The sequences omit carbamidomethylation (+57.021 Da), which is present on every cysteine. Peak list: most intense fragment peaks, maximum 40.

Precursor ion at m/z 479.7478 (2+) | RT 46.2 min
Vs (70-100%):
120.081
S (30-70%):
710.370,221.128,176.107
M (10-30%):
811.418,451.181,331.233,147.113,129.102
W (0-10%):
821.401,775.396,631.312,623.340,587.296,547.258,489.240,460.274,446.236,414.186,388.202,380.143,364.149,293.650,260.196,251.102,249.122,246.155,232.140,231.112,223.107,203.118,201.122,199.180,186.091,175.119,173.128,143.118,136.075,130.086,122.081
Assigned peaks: immonium F (120.081); y1-H2O+ (129.102); y1-NH3+ (130.086); immonium Y (136.075); y1+ (147.113); a2+ (221.128); int(SY-CO) (223.107); b2-H2O+ (231.112); b2+ (249.122); int(SY) (251.102); y2+ (260.196); y3+ (331.233); int(YEA) (364.149); int(SYE) (380.143); int(SYEA) (451.181); y4+ (460.274); y5+ (623.340); y6+ (710.370); y7+ (811.418)
Best match: FTSYEALK, 99%
PTMs: none | Formula: C45H67N9O14 | Monoisotopic mass: 957.4807 Da | Precursor error: +0.3 ppm | Intensity explained: 74% | Bond coverage: 7 of 7 | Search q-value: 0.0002 | Protein match: 5-amino-6-(5-phosphoribosylamino)uracil reductase (AXG93_1774s1330, A0A176W314) | Residues: 517-524 | Species: Marchantia polymorpha | Precursor neutral mass: 957.481 Da | Residues whose order the peaks leave open: none

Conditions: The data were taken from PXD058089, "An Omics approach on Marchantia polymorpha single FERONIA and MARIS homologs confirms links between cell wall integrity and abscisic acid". Species: Marchantia polymorpha. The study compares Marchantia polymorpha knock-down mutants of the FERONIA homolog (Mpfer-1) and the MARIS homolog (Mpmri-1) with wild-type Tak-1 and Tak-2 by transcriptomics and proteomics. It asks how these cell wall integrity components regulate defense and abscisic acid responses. The sample: run type: fraction series; material: thallus with rhizoids; pooled conditions: Tak-1, Tak-2, Mpfer-1, Mpmri-1; extract: strong cation exchange fractionation; fraction: SCX fraction 6. Protein cleavage by trypsin. MS/MS on Q Exactive Plus, fragmentation by HCD.